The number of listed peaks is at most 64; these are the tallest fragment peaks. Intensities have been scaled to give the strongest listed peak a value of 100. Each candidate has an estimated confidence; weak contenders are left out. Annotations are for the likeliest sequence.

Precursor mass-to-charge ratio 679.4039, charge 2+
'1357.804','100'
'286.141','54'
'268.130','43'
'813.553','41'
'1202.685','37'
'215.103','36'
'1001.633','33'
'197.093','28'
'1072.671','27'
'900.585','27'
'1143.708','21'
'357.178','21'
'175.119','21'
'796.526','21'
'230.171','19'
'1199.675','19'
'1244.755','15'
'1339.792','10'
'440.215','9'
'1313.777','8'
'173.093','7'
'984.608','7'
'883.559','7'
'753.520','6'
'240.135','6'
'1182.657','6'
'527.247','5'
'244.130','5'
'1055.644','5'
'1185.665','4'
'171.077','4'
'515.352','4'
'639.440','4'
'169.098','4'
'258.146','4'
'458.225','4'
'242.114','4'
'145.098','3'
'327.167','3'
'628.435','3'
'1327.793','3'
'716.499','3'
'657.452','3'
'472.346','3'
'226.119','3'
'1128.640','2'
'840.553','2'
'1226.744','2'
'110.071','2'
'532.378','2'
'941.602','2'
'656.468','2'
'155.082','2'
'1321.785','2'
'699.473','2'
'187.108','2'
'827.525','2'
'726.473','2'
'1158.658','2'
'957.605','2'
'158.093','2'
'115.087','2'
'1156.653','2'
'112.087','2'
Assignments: imm R-NH3 112.087; int. TA-CO 145.098; int. TA-H2O 155.082; y1-NH3 158.093; int. PA 169.098; int. TA 173.093; y1 175.119; a2 187.108; b2-H2O 197.093; b2 215.103; int. TAA-H2O 226.119; cleaved tag 230.171; int. TAA 244.130; a3 258.146; b3-H2O 268.130; b3 286.141; b4 357.178; b5-H2O 440.215; b5 458.225; y2-NH3 515.352; b6-H2O 527.247; y2 532.378; y3-NH3 628.435; int. PALK[+229.1629] 639.440; y4-NH3 699.473; y4 716.499; y5-NH3 796.526; y5 813.553; y6-NH3 883.559; y6 900.585; y7-NH3 984.608; y7 1001.633; y8-NH3 1055.644; y8 1072.671; y9 1143.708; y10-H2O 1226.744; y10 1244.755; parent 1357.804
Ranking:
- [+42.0106]-ATAATSPALK[+229.1629]R (99%)
Formula: C56[13C]4H105N16[15N]O18; Mass error: +0.3 ppm; Matched intensity: 81%; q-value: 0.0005; From protein: Conserved oligomeric Golgi complex subunit 1 (COG1, Q8WTW3); Neutral mass: 1356.793 Da; Order not fixed by the main ion series: A8-L9

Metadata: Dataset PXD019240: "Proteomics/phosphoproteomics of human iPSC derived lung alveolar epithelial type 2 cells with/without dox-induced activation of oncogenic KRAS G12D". Derived from Homo sapiens. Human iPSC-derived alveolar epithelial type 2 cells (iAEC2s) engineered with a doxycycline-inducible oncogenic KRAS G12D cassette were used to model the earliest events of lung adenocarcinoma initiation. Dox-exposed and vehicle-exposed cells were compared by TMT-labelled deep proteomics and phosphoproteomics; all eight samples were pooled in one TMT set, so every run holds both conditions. Recorded for this sample: strain: iPSC line with NKX2-1 GFP and SFTPC tdTomato reporters; material: iPSC-derived alveolar epithelial type 2 cells; genotype: doxycycline-inducible KRAS G12D in AAVS1; extract: whole proteome; tmt mix: doxycycline vs vehicle. Enzymatic digestion was performed using trypsin. Data acquired on Q Exactive HF-X. The peak lists were processed by MaxQuant, which moves fragments of known charge to their 1+ m/z.